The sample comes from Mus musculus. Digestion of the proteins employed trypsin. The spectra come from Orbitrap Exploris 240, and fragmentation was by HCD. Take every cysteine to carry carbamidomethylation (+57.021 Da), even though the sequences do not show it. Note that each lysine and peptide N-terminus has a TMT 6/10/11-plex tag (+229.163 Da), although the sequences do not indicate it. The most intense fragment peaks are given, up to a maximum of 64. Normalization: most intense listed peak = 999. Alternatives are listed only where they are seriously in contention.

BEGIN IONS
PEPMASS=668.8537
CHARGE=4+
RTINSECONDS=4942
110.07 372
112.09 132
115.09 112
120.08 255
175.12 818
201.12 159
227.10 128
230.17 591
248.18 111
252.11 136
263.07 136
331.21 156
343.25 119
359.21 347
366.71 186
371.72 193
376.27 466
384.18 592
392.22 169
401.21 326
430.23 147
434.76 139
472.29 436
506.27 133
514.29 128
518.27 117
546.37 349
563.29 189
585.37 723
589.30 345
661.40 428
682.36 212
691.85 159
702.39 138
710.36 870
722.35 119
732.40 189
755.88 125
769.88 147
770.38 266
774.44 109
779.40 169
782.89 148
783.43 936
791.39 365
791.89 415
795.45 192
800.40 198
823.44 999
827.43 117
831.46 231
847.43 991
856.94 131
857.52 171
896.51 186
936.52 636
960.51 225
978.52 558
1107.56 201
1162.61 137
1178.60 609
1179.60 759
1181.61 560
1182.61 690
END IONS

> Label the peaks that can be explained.
b5 (847.43), b5-CH4SO (783.43), y1 (175.12), b3 (585.37), cleaved tag (230.17), b2 (472.29), y14-NH3++ (791.89), y14-H2O++ (791.39), b6 (960.51), y14++ (800.40), y6++ (371.72), b4 (732.40), b6-CH4SO (896.51), y12-NH3++ (691.85), y4 (430.23), Imm-R-NH3 (112.09), y15++ (856.94), y13-H2O++ (755.88), b1 (343.25)

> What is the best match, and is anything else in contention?
LELM(+15.99)DIIAENVLSEDRRGPTR - 99%
Probably co-isolated: EFGFIIPER (2+), giving y3 (401.21), b2 (506.27), y4 (514.29), b3 (563.29), b4 (710.36), y6 (774.44), b5 (823.44), y7 (831.46), b6 (936.52), y8 (978.52), b8 (1162.61)